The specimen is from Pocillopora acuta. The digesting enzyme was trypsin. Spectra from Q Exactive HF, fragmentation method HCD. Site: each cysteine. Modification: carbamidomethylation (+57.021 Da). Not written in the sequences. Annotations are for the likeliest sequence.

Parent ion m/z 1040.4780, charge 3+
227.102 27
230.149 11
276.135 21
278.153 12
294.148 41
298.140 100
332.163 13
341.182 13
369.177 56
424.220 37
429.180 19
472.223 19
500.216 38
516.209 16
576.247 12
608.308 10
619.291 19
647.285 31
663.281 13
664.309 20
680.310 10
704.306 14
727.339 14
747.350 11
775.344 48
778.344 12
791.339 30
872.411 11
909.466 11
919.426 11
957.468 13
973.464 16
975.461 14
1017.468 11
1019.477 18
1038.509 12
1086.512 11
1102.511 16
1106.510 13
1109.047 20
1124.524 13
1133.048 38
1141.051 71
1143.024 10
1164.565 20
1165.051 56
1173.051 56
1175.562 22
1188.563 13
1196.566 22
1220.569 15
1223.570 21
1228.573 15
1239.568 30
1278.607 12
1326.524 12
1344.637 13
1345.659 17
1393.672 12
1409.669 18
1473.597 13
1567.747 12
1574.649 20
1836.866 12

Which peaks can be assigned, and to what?
y2-CH4SO at 230.149, y2 at 294.148, b3 at 298.140, int PSF at 332.163, a4 at 341.182, b4 at 369.177, int PEAM at 429.180, a5 at 472.223, b5 at 500.216, int PEAMF at 576.247, y5 at 608.308, a6 at 619.291, b6 at 647.285, int PEAMFQ at 704.306, a7 at 747.350, b7 at 775.344, y8-CH4SO at 909.466, y8 at 973.464, y9-CH4SO at 1038.509, y9 at 1102.511, b10 at 1106.510, y21-CH4SO²⁺ at 1141.051, y21²⁺ at 1173.051, y10-CH4SO at 1175.562, y22-NH3²⁺ at 1228.573, y10 at 1239.568, y12 at 1409.669, y14 at 1567.747

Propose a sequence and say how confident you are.
APEAMFQPSFLGM(+15.99)ESAGIHETTYNSIM(+15.99)K
Conf.: very likely
Other candidates: none found